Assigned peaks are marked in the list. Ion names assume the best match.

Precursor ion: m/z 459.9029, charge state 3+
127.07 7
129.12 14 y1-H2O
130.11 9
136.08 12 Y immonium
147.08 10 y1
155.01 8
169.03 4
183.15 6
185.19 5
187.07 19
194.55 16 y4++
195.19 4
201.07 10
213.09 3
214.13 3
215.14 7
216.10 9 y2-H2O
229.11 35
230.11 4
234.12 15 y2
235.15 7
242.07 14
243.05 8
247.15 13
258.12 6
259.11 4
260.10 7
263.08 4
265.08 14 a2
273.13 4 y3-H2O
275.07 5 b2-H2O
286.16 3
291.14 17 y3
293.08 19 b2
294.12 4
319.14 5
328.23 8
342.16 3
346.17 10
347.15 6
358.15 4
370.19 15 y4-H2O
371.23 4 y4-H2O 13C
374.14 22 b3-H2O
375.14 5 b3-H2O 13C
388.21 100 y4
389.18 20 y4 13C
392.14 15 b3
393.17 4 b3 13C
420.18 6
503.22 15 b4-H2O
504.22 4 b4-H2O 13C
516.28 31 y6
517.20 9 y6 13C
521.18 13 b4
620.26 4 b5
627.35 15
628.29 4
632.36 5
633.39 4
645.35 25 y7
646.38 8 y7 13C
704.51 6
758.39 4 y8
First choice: EYVEVLEGAPGSK (99%)
Chemical formula: C61H96N14O22; Monoisotopic mass: 1376.6824 Da; Mass error: +3.3 ppm; Bonds covered: 10 of 12; Species: Sus scrofa; Order not fixed by the main ion series: E1-Y2, G8-A9

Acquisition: The sample derives from Sus scrofa domesticus. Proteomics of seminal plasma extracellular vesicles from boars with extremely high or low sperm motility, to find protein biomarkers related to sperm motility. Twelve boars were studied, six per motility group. Sample details: strain: Yorkshire; material: seminal plasma extracellular vesicles; extract: ultracentrifugation-isolated vesicles, urea lysis, FASP trypsin digest. The peptides come from proteins digested with trypsin. The measurements used Orbitrap Fusion as the mass spectrometer and HCD for fragmentation. Fragment tolerance: 0.5 m/z.